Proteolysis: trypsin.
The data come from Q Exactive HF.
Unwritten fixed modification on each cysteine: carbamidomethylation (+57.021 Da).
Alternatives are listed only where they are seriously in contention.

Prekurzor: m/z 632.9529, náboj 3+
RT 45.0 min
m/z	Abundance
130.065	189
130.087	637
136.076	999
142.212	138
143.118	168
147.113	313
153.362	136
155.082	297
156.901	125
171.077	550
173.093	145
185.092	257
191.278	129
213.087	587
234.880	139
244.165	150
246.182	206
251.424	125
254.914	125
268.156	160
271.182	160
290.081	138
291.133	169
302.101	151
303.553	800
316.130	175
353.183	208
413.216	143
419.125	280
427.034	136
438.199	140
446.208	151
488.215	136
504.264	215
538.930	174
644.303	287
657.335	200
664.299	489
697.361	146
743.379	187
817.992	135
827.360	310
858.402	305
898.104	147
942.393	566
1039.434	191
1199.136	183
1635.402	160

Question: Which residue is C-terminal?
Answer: Lysine (K)

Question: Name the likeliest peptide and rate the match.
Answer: KAEWEVDPDYCEEVK (prob. 0.99)

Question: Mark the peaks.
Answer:
y1 +K 147.113
y2 +V 246.182
y4 +EE 504.264
y5 +C 664.299
y6 +Y 827.360
y7 +D 942.393
y8 +P 1039.434
b5 644.303
b6 +V 743.379
b7 +D 858.402
y1-NH3 130.087
internal CEE 419.125
imm. Y 136.076

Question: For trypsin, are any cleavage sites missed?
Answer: Yes, 1: after K1.

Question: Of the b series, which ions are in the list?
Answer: b5, b6 and b7.

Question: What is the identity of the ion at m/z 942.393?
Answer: m/z 942.393 is y7: the last 7 residues (DYCEEVK), charge 1+.